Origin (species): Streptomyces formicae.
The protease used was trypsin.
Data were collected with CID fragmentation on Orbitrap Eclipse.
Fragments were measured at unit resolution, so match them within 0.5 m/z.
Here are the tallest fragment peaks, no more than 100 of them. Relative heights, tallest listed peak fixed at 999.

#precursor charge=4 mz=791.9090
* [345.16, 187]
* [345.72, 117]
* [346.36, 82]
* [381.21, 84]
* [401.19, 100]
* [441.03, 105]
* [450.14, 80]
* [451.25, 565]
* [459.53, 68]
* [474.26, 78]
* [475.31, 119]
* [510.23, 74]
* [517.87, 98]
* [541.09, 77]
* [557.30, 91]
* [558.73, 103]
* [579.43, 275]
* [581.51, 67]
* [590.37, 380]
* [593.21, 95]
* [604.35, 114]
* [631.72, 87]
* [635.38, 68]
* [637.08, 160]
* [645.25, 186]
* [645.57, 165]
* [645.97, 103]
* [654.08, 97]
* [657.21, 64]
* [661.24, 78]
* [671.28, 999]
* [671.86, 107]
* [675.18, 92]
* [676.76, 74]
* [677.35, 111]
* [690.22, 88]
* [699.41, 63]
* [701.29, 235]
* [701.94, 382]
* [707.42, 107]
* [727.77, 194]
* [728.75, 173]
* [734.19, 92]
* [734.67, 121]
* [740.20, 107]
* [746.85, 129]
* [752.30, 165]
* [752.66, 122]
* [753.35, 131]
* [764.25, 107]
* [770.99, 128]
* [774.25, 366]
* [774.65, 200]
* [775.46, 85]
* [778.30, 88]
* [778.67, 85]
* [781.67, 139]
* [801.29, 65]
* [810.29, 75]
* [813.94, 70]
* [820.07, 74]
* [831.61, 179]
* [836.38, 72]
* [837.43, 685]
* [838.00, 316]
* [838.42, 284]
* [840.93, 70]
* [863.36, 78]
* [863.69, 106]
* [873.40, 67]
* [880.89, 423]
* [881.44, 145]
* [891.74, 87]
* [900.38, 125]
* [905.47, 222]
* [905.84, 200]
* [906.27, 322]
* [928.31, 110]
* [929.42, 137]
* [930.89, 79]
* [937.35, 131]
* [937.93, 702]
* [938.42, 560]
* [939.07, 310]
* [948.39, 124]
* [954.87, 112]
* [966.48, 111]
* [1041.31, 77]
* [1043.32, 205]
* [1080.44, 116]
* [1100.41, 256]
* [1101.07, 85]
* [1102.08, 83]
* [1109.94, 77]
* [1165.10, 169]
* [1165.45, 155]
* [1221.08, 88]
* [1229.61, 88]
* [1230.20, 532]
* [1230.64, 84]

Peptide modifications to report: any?
Yes. Modification entry: a TMTpro tag on the N-terminus and a TMTpro tag on K23.

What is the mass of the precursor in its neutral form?
Neutral mass = 4 × (m/z − 1.00728) = 3163.607 Da.

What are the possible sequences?
(+304.21)-ATLAERPEDDTAVSNPLDEEQQK(+304.21) (confidence 99%)

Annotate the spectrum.
y1+	451.25
y2+	579.43
b3+	590.37
y8++	645.97
b4+	661.24
b10++	701.94
y3+	707.42
b11++	752.30
y12++	831.61
y4+	836.38
b13++	837.43
b14++	880.89
b15++	937.93
y6+	1080.44
y17++	1109.94
b19++	1165.10
b20++	1229.61